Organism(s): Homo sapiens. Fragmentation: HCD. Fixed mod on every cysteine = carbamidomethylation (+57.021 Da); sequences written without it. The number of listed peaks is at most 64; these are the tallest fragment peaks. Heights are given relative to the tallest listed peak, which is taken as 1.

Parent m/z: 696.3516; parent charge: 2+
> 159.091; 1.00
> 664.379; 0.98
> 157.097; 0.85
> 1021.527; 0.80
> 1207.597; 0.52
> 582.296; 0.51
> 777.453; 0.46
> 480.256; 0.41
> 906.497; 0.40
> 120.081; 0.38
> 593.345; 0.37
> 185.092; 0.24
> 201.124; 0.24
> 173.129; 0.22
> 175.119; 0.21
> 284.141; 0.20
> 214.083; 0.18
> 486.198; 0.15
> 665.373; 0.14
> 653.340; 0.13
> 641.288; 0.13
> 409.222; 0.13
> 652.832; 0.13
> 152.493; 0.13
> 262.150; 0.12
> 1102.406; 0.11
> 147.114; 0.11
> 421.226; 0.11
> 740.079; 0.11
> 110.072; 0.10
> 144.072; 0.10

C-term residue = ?
Arginine, R.

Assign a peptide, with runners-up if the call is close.
1. SPWDELALAFSR (prob. 99%)

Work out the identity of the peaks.
  175.119 y1+
  262.150 y2+
  409.222 y3+
  480.256 y4+
  593.345 y5+
  664.379 y6+
  777.453 y7+
  906.497 y8+
  1021.527 y9+
  1207.597 y10+
  652.832 y11++
  185.092 b2+
  486.198 b4+
  157.097 a2+
  284.141 PW internal
  641.288 PWDEL internal
  120.081 imm(F)
  159.091 imm(W)